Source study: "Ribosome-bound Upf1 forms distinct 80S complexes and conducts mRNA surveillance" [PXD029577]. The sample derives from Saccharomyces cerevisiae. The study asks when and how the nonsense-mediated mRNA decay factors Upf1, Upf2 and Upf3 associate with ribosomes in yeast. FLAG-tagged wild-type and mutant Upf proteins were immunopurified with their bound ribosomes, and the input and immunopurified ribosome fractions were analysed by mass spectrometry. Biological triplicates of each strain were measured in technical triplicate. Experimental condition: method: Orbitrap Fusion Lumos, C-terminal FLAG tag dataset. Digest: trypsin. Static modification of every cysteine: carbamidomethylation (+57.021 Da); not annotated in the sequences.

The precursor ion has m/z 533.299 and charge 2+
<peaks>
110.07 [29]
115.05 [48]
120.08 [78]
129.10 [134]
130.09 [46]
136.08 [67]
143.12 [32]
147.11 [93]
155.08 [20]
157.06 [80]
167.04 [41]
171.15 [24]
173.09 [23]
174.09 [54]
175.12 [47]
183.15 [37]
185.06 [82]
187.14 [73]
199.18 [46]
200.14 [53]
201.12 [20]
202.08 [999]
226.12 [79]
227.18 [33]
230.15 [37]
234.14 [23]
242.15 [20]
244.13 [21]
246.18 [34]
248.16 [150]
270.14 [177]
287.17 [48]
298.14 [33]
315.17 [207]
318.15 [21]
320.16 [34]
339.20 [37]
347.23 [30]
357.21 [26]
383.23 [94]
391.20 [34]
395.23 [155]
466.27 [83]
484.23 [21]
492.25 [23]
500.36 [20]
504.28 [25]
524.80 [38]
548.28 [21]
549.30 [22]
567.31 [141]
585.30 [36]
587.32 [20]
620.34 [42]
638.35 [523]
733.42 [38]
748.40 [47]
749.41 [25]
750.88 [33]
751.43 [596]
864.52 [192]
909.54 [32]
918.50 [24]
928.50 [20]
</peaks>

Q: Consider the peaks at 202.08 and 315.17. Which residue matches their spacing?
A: It works out to 113.09, which fits leucine or isoleucine (L/I) (residue mass 113.08).

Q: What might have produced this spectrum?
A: SNILATAFTK
Certainty: confident, 99%

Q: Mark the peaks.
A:
Imm-F	120.08
y1-H2O	129.10
y1-NH3	130.09
y1	147.11
int(AT-H2O)	155.08
int(AT)	173.09
a2	174.09
b2-NH3	185.06
int(IL-CO)	199.18
b2	202.08
int(ATA-H2O)	226.12
int(IL)	227.18
y2-H2O	230.15
int(ATA)	244.13
y2	248.16
a3	287.17
b3-NH3	298.14
b3	315.17
int(TAF)	320.16
int(LATA)	357.21
int(ATAF)	391.20
y3	395.23
y4	466.27
y5-H2O	549.30
y5	567.31
y6-H2O	620.34
y6	638.35
y7-H2O	733.42
y7	751.43
y8	864.52

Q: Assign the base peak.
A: The ion b2 gives the peak at m/z 202.08; it corresponds to the first 2 residues (SN), charge 1+.

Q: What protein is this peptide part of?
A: Cytoplasmic export protein 1 (CEX1, Q12453), residues 462 to 471.

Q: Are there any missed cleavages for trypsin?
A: No, none.

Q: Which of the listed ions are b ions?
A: b2 and b3.